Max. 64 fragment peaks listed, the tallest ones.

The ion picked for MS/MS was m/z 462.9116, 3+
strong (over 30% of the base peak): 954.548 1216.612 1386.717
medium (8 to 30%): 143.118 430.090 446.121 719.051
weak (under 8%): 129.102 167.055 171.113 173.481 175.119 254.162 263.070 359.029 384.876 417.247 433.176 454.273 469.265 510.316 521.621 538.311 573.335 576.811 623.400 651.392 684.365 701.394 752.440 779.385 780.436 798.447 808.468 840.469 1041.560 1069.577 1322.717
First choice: GLM(+15.99)DPRQGVIER
Match confidence: 99%
Molecular formula: C57H99N19O19S; Intensity explained: 79%; Bond coverage: 7 of 11; Taxon: Homo sapiens; Observed mass: 1385.713 Da
Labelled peaks: 143.118 = a2, 171.113 = b2, 175.119 = y1, 254.162 = int. PR, 263.070 = int. M(+15.99)D, 417.247 = y3, 433.176 = b4, 469.265 = y8-NH3^2+, 538.311 = int. PRQGV, 573.335 = y5, 651.392 = int. PRQGVI, 684.365 = y6-NH3, 701.394 = y6, 840.469 = y7-NH3, 954.548 = y8, 1069.577 = y9, 1216.612 = y10, 1386.717 = p

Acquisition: Species: Homo sapiens. The sample: run type: fraction series; strain: SK-N-MC expressing HLA-A*02:01; material: cells; health: Ewing sarcoma; treatment: untreated; extract: HLA class I peptides (bb7.2 immunoprecipitation); fraction: 7. Was there a digestion step? No, the peptides were measured without protease treatment. Mass spectrometer used: Orbitrap Fusion.